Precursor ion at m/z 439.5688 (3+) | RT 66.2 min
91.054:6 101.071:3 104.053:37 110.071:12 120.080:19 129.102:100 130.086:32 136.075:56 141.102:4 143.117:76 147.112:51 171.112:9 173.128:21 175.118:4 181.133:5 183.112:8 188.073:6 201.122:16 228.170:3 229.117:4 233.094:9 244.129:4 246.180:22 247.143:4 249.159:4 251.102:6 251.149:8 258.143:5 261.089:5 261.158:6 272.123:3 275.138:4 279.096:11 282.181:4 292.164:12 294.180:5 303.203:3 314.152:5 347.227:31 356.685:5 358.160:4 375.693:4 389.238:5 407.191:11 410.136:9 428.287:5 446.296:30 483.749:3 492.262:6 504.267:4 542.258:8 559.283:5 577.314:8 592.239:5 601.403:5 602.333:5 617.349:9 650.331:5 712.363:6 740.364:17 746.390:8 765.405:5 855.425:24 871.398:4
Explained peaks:
mz,ion
147.112,y1
246.180,y2
347.227,y3
446.296,y4
855.425,y7
492.262,y8++
171.112,b2
740.364,b6
871.398,b7
129.102,y1-H2O
130.086,y1-NH3
228.170,y2-H2O
428.287,y4-H2O
483.749,y8-NH3++
559.283,b5-H2O
143.117,a2
712.363,a6
173.128,VT-CO internal
183.112,VT-H2O internal
201.122,VT internal
244.129,KD internal
251.102,DY-CO internal
279.096,DY internal
292.164,YK internal
407.191,YKD internal
410.136,DYM internal
104.053,M immonium
136.075,Y immonium
ID: GLYKDYMVTVK [0.99]
Modifications: none | Chemical formula: C61H97N13O17S | Calculated monoisotopic mass: 1315.6846 Da | Error: -0.0 ppm | Precursor neutral mass: 1315.685 Da | Residues whose order the peaks leave open: G1-L2, D5-Y6

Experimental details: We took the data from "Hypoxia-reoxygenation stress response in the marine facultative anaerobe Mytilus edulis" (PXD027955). Sample origin: Mytilus edulis. Recorded for this sample: material: digestive gland mitochondria; extract: phosphoprotein enrichment; treatment: hypoxia-reoxygenation (10 min anoxia, 15 min reoxygenation). enzyme=trypsin. Data were collected on Q Exactive.